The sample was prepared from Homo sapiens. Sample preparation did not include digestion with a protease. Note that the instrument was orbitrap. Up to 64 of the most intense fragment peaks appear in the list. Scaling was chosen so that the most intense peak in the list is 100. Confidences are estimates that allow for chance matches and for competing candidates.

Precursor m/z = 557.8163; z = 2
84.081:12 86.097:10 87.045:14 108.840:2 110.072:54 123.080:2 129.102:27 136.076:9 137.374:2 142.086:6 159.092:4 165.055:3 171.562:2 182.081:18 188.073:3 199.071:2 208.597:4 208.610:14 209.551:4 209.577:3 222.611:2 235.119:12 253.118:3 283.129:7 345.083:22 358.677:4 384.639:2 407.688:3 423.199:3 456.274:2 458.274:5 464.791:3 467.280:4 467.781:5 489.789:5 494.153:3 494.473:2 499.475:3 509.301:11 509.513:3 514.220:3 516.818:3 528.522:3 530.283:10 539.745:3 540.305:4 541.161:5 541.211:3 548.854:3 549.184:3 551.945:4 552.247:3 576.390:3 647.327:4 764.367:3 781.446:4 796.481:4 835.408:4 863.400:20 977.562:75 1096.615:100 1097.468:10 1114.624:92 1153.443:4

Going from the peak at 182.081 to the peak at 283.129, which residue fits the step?
The residue matching the gap of 101.048 is threonine (T), residue mass 101.048.

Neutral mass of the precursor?
1113.618 Da, which is the difference m/z − 1.00728 multiplied by 2.

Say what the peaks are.
y1 182.081 | y2 283.129 | y6 781.446 | y8 977.562 | b2 235.119 | b8^2 467.280 | b8-18^2 458.274 | precursor 1114.624 | Imm-K-17 84.081 | Imm-L/I 86.097 | Imm-H 110.072 | Imm-Y 136.076

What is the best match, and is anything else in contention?
HPVEKKLTY, probability 0.95